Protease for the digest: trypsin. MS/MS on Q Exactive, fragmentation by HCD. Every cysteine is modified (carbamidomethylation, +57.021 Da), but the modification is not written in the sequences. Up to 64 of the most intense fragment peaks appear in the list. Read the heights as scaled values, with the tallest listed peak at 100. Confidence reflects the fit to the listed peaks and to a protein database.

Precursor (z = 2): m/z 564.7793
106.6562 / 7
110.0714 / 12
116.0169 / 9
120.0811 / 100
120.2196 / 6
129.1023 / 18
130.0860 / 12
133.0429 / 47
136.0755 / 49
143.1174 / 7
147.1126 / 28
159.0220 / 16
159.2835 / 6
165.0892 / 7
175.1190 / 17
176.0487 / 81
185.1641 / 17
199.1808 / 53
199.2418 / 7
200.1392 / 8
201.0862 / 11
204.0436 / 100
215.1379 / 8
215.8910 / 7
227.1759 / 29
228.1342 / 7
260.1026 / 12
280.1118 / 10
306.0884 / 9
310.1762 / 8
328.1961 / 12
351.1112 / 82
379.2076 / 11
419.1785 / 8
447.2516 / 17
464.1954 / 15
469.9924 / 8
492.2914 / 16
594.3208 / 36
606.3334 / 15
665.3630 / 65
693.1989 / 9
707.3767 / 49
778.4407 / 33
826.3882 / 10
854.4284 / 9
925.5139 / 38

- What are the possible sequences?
  1. [Carbamyl]-CFLAFTQAK	fairly confident, 90%

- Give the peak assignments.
  b1 (204.04), imm. F (120.08), b2 (351.11), a1 (176.05), y6 (665.36), imm. C(cam) (133.04), y8 (925.51), y5 (594.32), y7 (778.44), y1 (147.11), y1-H2O (129.10), y4 (447.25), b3 (464.20), y3-H2O (328.20), y1-NH3 (130.09), y2-H2O (200.14)

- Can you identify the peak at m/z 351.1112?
  The signal at m/z 351.1112 is annotated b2: the first 2 residues (CF), charge 1+.

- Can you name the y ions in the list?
  y1, y4, y5, y6, y7 and y8.

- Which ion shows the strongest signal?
  m/z: 204.0436 | Ion: b1 | Description: the first residue (C), charge 1+

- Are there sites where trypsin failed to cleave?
  Missed sites: 0.